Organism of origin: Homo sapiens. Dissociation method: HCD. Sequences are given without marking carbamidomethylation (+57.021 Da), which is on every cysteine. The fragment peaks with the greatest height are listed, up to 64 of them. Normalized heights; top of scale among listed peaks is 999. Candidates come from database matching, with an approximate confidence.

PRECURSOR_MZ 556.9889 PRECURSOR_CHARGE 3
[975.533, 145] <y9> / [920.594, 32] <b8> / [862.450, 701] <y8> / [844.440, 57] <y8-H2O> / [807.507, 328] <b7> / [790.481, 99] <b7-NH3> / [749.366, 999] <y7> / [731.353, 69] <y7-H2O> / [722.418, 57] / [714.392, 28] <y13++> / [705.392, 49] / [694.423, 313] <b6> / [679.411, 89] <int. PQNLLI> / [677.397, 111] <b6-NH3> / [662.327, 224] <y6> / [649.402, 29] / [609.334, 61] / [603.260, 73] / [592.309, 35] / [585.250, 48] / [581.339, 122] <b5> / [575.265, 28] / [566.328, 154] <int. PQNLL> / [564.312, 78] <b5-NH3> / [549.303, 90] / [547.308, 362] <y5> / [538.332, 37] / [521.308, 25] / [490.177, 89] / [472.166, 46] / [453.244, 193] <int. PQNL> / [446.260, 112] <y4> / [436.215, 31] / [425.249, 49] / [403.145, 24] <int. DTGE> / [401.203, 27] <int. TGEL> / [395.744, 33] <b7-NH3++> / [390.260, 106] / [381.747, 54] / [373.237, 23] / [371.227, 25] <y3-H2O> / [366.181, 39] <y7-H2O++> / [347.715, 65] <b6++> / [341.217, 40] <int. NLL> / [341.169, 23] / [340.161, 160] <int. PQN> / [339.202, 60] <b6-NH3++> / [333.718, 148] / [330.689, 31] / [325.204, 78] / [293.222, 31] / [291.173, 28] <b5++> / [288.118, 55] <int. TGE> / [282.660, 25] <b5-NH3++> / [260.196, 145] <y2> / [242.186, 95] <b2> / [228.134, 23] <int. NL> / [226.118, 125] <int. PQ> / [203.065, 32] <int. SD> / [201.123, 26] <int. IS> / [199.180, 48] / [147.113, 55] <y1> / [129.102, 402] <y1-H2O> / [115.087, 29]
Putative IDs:
* LKPQNLLISDTGELK	99%
Monoisotopic mass: 1667.9458 Da | Explained intensity: 81% | Bonds covered: 10 of 14 | Taxon: Homo sapiens | Precursor neutral mass: 1667.945 Da